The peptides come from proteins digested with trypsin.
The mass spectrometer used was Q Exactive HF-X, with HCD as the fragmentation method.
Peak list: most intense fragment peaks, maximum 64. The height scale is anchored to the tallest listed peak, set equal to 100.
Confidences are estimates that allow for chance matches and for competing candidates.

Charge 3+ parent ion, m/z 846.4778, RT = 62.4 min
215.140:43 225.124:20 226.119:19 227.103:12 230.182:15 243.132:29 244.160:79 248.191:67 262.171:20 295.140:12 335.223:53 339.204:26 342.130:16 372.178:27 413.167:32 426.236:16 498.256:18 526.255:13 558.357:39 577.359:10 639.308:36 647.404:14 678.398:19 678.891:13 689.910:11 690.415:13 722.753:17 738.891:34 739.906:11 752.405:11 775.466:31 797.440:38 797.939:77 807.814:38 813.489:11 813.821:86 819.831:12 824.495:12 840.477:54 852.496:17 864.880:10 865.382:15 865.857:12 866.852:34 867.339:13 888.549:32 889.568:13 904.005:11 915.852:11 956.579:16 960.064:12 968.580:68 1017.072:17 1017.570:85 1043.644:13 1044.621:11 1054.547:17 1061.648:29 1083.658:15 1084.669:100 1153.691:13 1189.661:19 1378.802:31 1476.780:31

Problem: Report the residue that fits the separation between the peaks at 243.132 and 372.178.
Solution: Here the gap is 129.046, a match for glutamate (E) with its residue mass of 129.043.

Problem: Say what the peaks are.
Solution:
| m/z | ion |
|---|---|
| 215.140 | a2 |
| 225.124 | b2-H2O |
| 226.119 | internal-PQ |
| 230.182 | y2-H2O |
| 243.132 | b2 |
| 244.160 | y5-H2O²⁺ |
| 248.191 | y2 |
| 262.171 | internal-EK(+4) |
| 335.223 | y3 |
| 339.204 | internal-PIQ |
| 372.178 | b3 |
| 426.236 | internal-PIQS |
| 558.357 | y6-H2O |
| 647.404 | y7 |
| 678.398 | b12-H3PO4²⁺ |
| 689.910 | y14-H3PO4²⁺ |
| 690.415 | y14-H3PO4²⁺ M+1 |
| 722.753 | y20³⁺ |
| 738.891 | y14²⁺ |
| 775.466 | y8 |
| 813.821 | parent-H3PO4³⁺ |
| 840.477 | parent-H2O³⁺ |
| 888.549 | y9 |
| 968.580 | y19-H3PO4²⁺ |
| 1017.570 | y19²⁺ |
| 1043.644 | b9-H2O |
| 1044.621 | b9-NH3 |
| 1061.648 | b9 |
| 1084.669 | y11 |
| 1153.691 | y12-H3PO4 |
| 1378.802 | y14-H3PO4 |
| 1476.780 | y14 |

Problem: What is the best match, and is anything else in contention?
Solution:
- ELEK(+4)PIQSK(+4)PQS(ph)PVIQAAAVSPK(+4) | 99%